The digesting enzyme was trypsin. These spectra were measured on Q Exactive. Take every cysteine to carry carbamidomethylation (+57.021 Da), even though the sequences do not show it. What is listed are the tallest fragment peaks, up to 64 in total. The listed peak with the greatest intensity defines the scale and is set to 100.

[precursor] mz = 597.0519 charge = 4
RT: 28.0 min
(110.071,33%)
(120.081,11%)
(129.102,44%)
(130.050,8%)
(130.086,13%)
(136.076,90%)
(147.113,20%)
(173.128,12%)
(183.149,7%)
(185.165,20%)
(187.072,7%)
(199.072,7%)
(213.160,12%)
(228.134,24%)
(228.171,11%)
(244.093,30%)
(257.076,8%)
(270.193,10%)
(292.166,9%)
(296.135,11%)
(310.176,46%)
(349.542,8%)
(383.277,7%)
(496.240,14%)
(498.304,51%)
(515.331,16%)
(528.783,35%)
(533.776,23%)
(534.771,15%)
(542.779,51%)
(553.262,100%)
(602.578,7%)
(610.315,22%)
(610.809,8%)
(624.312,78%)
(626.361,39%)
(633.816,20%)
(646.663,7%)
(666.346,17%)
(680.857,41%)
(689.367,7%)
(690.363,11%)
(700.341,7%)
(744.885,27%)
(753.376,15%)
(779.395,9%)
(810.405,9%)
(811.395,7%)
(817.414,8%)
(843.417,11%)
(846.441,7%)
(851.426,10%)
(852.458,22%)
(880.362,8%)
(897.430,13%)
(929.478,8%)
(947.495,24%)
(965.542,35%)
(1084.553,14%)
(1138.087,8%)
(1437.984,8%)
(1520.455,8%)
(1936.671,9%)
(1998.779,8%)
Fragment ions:
147.113 → y1
310.176 → y2
496.240 → y4
553.262 → y5
666.346 → y6
753.376 → y7
810.405 → y8
897.430 → y9
270.193 → b2
383.277 → b3
498.304 → b4
626.361 → b5
846.441 → b7
947.495 → b8
1084.553 → b9
542.779 → b9^2
624.312 → b10^2
680.857 → b11^2
744.885 → b12^2
129.102 → y1-H2O
130.086 → y1-NH3
292.166 → y2-H2O
929.478 → b8-H2O
533.776 → b9-H2O^2
779.395 → b13-H2O^2
851.426 → b15-H2O^2
187.072 → internal GE
228.134 → internal LGG
244.093 → internal DQ
296.135 → internal GTH
110.071 → imm(H)
136.076 → imm(Y)
Matches: {"RLIDQYGTHYLQSGSLGGEYK": 0.99}
Chemical formula: C106H161N29O34
Monoisotopic mass: 2384.1761 Da
Explained intensity: 69%
Bonds covered: 17 of 20
Precursor neutral mass: 2384.178 Da
Order taken from the database: R1-L2, Y6-G7, G18-E19